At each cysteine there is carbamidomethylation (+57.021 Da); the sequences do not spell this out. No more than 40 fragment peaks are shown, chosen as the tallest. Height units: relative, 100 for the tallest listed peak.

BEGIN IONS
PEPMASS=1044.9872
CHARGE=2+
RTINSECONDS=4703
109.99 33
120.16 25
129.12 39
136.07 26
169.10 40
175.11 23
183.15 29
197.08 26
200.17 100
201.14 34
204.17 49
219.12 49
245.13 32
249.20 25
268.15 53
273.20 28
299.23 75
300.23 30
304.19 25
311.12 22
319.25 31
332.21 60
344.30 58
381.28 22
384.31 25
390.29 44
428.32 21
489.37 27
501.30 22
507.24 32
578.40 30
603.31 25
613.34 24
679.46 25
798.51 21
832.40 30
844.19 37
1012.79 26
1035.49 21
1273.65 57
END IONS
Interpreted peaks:
immonium H: 109.99
immonium F: 120.16
y1-18: 129.12
immonium Y: 136.07
y2: 204.17
b2: 219.12
a3: 304.19
y3: 319.25
b3: 332.21
y4: 390.29
y5: 489.37
y14^2: 844.19
b11-17: 1273.65
Best hit: M[Oxidation]ALAPCHAFFQFYVADGK
Match confidence: probable, 90%
Bond coverage: 7 of 17; Precursor neutral mass: 2087.960 Da; Order taken from the database: M1-A2, P5-Y13, G17-K18

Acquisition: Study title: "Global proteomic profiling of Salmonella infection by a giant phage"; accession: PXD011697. Biological source: Salmonella phage SPN3US. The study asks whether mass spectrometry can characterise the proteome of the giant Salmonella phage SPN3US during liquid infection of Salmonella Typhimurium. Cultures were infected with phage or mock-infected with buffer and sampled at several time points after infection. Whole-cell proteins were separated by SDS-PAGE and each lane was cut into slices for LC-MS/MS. Sample conditions: material: cells; medium: M9CA medium with glucose. Protease: trypsin. Recorded on Orbitrap Fusion Lumos. MS2 resolution: low (0.5 m/z tolerance).